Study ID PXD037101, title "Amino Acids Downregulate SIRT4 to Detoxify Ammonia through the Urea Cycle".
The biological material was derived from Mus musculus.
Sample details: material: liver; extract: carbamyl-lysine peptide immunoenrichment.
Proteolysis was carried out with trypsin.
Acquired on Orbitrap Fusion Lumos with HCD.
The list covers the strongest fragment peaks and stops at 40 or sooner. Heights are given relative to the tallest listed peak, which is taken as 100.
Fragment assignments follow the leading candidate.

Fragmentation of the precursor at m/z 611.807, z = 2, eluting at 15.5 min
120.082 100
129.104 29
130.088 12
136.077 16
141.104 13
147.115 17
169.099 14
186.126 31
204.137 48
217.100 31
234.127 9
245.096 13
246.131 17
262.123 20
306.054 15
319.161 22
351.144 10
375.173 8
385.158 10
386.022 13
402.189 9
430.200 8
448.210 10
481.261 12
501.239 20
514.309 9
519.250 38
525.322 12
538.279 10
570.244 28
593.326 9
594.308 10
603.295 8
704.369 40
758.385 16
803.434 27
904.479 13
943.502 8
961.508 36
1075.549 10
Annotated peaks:
120.082 imm. F
129.104 y1-H2O+
130.088 y1-NH3+
147.115 y1+
186.126 y2-H2O+
204.137 y2+
234.127 a2+
245.096 b2-NH3+
262.123 b2+
430.200 y4-NH3+
481.261 y9++
501.239 y5-NH3+
538.279 y10++
603.295 p-NH3++
704.369 y6+
758.385 b7-H2O+
803.434 y7+
904.479 y8+
943.502 y9-H2O+
961.508 y9+
1075.549 y10+
Peptide candidates:
* FNGTVK[Carboxymethyl]AENGK 70%
Measured neutral mass: 1221.599 Da